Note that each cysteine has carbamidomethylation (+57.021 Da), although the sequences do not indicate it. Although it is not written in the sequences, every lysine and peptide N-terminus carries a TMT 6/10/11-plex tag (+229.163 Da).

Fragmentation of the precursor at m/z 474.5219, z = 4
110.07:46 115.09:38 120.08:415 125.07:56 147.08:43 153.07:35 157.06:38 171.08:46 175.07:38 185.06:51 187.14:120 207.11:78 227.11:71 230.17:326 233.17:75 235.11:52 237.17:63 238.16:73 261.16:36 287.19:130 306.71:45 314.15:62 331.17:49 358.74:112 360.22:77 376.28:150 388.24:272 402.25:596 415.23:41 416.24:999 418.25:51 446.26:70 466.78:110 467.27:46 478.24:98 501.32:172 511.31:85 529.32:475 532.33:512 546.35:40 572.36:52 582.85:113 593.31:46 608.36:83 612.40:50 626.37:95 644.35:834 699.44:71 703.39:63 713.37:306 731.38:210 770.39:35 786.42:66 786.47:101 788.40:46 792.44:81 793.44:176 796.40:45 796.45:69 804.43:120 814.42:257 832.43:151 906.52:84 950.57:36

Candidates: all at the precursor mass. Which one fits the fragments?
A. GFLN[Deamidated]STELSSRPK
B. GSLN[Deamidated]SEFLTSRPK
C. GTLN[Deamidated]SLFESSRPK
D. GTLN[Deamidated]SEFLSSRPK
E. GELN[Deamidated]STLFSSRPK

(E)
Matches (b and y ions) = 5 for A, 4 for B, 9 for C, 10 for D and 14 for E.

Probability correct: 0.99
Explained peaks: 120.08 (F immonium), 147.08 (int SS-CO), 157.06 (int SS-H2O), 175.07 (int SS), 207.11 (int FS-CO), 230.17 (cleaved tag), 233.17 (int LF-CO), 235.11 (int FS), 237.17 (y2^2), 261.16 (int LF), 287.19 (b1), 306.71 (y3-NH3^2), 331.17 (int SSR), 358.74 (y4^2), 376.28 (y1), 388.24 (a2), 402.25 (y5^2), 416.24 (b2), 466.78 (y6-H2O^2), 467.27 (y6-NH3^2), 478.24 (int FSSR), 501.32 (a3), 511.31 (b3-H2O), 529.32 (b3), 532.33 (y7^2), 582.85 (y8^2), 612.40 (y3-NH3), 626.37 (y9^2), 644.35 (b4), 699.44 (y4-NH3), 703.39 (a5), 713.37 (b5-H2O), 731.38 (b5), 786.47 (y5-NH3), 804.43 (a6), 814.42 (b6-H2O), 832.43 (b6), 950.57 (y6)